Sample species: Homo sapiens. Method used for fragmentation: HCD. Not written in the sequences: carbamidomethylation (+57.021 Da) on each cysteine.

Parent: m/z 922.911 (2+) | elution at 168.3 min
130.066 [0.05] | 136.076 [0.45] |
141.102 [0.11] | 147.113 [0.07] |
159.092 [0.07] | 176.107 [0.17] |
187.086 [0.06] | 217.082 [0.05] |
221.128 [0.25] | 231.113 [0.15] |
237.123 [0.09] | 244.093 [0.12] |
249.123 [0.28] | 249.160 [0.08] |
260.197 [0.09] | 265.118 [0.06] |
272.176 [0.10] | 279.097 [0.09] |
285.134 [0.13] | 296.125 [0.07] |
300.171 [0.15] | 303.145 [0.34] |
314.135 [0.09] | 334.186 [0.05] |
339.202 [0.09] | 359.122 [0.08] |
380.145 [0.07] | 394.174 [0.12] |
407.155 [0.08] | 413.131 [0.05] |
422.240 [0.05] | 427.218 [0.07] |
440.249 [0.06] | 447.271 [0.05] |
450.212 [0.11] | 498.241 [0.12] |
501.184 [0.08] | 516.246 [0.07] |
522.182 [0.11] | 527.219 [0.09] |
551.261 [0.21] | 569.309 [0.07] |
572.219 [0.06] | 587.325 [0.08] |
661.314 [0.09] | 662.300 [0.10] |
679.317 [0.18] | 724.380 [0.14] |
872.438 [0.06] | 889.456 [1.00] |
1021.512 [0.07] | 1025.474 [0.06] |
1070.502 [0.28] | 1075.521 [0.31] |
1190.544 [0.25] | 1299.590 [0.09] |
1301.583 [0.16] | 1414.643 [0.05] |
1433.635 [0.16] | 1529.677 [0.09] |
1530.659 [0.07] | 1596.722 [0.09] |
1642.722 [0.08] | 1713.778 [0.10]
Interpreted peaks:
136.076 immonium Y
221.128 a2
231.113 b2-H2O
237.123 int(TY-CO)
244.093 int(DQ)
249.123 b2
265.118 int(TY)
279.097 int(YD)
285.134 y2-H2O
303.145 y2
339.202 int(PIQ)
359.122 int(DQD)
380.145 int(TYD)
394.174 b3-H2O
407.155 int(YDQ)
440.249 int(PIQT)
450.212 y3
522.182 int(YDQD)
527.219 b4
551.261 y4
661.314 y5-H2O
662.300 y5-NH3
679.317 y5
724.380 int(PIQTFH)
872.438 y7-NH3
889.456 y7
1075.521 y9
1190.544 y10
1301.583 y11-NH3
1433.635 y12
Proposed peptide: FTYDQDGEPIQTFHF
Estimated confidence: firm
Chemical formula: C86H113N19O27 | Theoretical neutral mass: 1843.8053 Da | Cleavages seen: 10 of 14 | Taxon: Homo sapiens | Observed mass: 1843.807 Da